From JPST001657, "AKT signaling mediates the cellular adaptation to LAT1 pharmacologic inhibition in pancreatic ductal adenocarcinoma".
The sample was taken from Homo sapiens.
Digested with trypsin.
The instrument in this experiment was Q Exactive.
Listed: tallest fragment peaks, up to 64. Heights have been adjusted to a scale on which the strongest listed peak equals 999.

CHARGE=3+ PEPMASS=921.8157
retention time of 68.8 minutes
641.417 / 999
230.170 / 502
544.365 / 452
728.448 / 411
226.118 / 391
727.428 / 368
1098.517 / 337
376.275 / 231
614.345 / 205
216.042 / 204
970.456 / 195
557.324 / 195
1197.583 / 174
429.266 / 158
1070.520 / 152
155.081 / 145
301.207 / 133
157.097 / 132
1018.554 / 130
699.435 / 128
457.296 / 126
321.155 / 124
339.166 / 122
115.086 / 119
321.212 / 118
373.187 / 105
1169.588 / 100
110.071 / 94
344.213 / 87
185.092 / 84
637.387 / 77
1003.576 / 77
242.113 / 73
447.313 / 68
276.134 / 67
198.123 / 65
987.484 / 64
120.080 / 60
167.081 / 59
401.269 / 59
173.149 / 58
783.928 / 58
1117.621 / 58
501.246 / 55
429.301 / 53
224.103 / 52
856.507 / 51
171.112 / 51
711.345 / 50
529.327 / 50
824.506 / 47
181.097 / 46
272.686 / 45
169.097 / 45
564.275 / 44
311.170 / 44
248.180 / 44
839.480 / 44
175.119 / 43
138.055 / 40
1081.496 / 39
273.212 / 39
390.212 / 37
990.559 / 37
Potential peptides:
* (tmt)-AQQGLY(ph)QVPGPSPQFQSPPAK(tmt): firm
Modifications: a TMT 6/10/11-plex tag on the N-terminus, phosphorylation on Y6 and a TMT 6/10/11-plex tag on K21; Formula: C117[13C]8H194N29[15N]2O37P; Precursor mass error: +2.0 ppm; Matched intensity: 84%; Backbone bonds with an ion: 15 of 20; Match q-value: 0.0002; Protein match: Breast cancer anti-estrogen resistance protein 1 (BCAR1, P56945); Protein's organism: Homo sapiens
Fragment ions: 120.080 (imm(F)), 155.081 (internal-PG), 157.097 (internal-PS-CO), 167.081 (internal-PS-H2O), 169.097 (internal-PA), 171.112 (internal-GL), 185.092 (internal-PS), 198.123 (internal-PQ-CO), 216.042 (imm(Y(ph))), 224.103 (internal-GPS-H2O), 226.118 (internal-PQ), 230.170 (tag ion), 242.113 (internal-GPS), 272.686 (y3++), 273.212 (a1), 276.134 (internal-QF), 301.207 (b1), 321.212 (y4++), 339.166 (internal-PGPS), 373.187 (internal-PQF), 376.275 (y1), 401.269 (a2), 429.266 (b2), 429.301 (y2-H2O), 447.313 (y2), 501.246 (internal-PQFQ), 529.327 (a3), 544.365 (y3), 557.324 (b3), 564.275 (internal-PGPSPQ), 614.345 (b4), 641.417 (y4), 699.435 (a5), 727.428 (b5), 728.448 (y5), 783.928 (y13++), 839.480 (y6-NH3), 856.507 (y6), 970.456 (b6), 1003.576 (y7), 1070.520 (a7), 1081.496 (b7-NH3), 1098.517 (b7), 1169.588 (a8), 1197.583 (b8)